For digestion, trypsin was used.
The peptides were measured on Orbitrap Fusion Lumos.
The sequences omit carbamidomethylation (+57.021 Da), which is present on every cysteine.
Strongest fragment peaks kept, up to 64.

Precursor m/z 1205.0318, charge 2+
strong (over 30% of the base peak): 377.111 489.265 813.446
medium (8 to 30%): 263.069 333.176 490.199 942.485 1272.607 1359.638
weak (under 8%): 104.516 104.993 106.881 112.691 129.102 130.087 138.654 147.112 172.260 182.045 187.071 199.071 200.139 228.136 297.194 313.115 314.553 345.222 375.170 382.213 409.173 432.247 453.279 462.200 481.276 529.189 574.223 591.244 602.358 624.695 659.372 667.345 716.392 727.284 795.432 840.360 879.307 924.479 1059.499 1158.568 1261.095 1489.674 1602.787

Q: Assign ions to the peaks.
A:
* 147.112 = y1 +K
* 333.176 = y3 +GE
* 432.247 = y4 +V
* 489.265 = y5 +G
* 602.358 = y6 +I
* 659.372 = y7 +G
* 716.392 = y8 +G
* 813.446 = y9 +P
* 942.485 = y10 +E
* 1158.568 = y12 +SE
* 1272.607 = y14 +GG
* 1359.638 = y15 +S
* 263.069 = b2 +DM(+15.99)
* 377.111 = b3 +N
* 490.199 = b4 +L
* 591.244 = b5 +T
* 129.102 = y1-H2O
* 130.087 = y1-NH3
* 795.432 = y9-H2O
* 924.479 = y10-H2O
* 199.071 = b2-CH4SO
* 313.115 = b3-CH4SO
* 574.223 = b5-NH3
* 462.200 = a4
* 187.071 = int. GE
* 200.139 = int. NL-CO
* 228.136 = int. NL
* 375.170 = int. M(+15.99)NL
* 481.276 = int. PGGIGV

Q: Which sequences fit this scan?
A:
1. DM(+15.99)NLTGCLESGGSEEPGGIGVGEK (prob. 99%)

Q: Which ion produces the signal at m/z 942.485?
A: The ion observed at m/z 942.485 is y10. It represents the last 10 residues (EPGGIGVGEK), charge 1+.

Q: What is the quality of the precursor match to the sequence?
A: Expected m/z 1205.0309; deviation +0.8 ppm.